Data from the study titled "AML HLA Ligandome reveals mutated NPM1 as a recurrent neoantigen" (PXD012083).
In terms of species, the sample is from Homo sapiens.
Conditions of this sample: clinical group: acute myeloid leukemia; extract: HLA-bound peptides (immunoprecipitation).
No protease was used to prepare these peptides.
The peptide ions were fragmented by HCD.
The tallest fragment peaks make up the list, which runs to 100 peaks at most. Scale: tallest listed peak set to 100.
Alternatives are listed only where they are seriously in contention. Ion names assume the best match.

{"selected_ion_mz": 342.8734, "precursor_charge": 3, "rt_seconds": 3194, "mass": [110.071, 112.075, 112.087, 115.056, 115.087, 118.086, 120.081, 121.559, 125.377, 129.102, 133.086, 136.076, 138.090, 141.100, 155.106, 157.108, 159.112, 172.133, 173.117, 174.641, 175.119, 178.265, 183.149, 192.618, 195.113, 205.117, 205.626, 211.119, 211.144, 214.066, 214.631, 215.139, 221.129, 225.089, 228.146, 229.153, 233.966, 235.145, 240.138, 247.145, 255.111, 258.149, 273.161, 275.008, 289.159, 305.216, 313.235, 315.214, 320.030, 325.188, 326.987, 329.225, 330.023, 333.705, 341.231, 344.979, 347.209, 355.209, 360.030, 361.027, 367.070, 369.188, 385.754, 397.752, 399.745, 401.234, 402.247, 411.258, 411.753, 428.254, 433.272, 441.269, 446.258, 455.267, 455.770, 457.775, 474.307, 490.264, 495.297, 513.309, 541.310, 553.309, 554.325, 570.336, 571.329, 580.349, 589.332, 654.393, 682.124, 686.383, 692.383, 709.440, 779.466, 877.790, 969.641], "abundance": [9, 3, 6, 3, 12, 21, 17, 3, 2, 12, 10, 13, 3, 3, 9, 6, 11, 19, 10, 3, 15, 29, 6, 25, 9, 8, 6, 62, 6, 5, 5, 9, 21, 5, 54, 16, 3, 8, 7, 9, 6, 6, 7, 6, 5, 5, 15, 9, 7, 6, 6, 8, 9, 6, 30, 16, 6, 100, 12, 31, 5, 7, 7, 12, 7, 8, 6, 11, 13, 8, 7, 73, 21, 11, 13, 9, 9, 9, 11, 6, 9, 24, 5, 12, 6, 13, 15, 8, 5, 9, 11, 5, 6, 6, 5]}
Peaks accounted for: y1 118.09, y2 205.12, y4 474.31, y5 589.33, y6 686.38, b2 228.15, b3 341.23, b5 553.31, b6++ 355.21, b7++ 411.75, b8++ 455.27, b2-NH3 211.12, b6-NH3 692.38, b8-H2O++ 446.26, a3 313.24, internal-PDR 369.19, R-NH3 immonium 112.09
Match: ARLPDRLSV
Match confidence: 99%
Alternatives: none in contention
Modified residues: none
Precursor mass error: +0.2 ppm
Matched intensity: 36%
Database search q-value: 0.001
From protein: Structural maintenance of chromosomes flexible hinge domain-containing protein 1 (SMCHD1, A6NHR9)
Residues: 687-695
Protein's organism: Homo sapiens